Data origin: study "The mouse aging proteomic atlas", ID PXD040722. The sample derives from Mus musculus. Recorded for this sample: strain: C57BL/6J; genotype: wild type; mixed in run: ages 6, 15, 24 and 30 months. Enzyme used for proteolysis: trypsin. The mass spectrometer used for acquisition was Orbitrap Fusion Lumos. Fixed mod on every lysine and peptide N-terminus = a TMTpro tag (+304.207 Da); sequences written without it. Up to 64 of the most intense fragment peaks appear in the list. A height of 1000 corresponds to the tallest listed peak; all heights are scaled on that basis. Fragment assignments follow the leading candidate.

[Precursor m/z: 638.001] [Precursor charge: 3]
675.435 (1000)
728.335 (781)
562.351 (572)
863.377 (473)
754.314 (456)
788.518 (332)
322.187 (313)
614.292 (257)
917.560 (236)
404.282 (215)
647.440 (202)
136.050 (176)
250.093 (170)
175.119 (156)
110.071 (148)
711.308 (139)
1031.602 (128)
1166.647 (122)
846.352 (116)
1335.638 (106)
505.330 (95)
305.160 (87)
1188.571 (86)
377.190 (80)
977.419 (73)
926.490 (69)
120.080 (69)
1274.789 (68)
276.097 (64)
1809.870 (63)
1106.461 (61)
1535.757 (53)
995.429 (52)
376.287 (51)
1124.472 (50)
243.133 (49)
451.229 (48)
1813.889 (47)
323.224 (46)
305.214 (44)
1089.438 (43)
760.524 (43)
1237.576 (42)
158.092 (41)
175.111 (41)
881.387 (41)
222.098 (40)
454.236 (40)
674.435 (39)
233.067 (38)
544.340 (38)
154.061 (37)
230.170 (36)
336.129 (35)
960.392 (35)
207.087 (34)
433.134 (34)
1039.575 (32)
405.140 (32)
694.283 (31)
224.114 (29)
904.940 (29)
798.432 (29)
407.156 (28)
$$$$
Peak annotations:
m/z 110.071: Imm-H
m/z 120.080: Imm-F
m/z 158.092: y1-NH3+
m/z 175.119: y1+
m/z 243.133: internal LE
m/z 305.160: y2-NH3+
m/z 305.214: intact tag
m/z 322.187: y2+
m/z 376.287: a1+
m/z 404.282: b1+
m/z 407.156: internal NYE
m/z 451.229: y3+
m/z 505.330: b2+
m/z 544.340: b3-H2O+
m/z 562.351: b3+
m/z 614.292: y4+
m/z 647.440: a4+
m/z 675.435: b4+
m/z 711.308: y5-NH3+
m/z 728.335: y5+
m/z 760.524: a5+
m/z 788.518: b5+
m/z 863.377: y6-H2O+
m/z 881.387: y6+
m/z 917.560: b6+
m/z 977.419: y7-H2O+
m/z 995.429: y7+
m/z 1031.602: b7+
m/z 1106.461: y8-H2O+
m/z 1124.472: y8+
m/z 1166.647: b8-H2O+
Proposed peptide: VTGLLENH(+15.99)NYEFR - 90%
Formula: C79[13C]7H131N21[15N]2O26 | Calculated monoisotopic mass: 1910.9811 Da | Explained intensity: 72% | Bonds covered: 12 of 12 | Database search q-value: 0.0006 | Source protein: Titin (Ttn, A2ASS6) | Species: Mus musculus | Neutral mass: 1910.981 Da | Order not fixed by the main ion series: none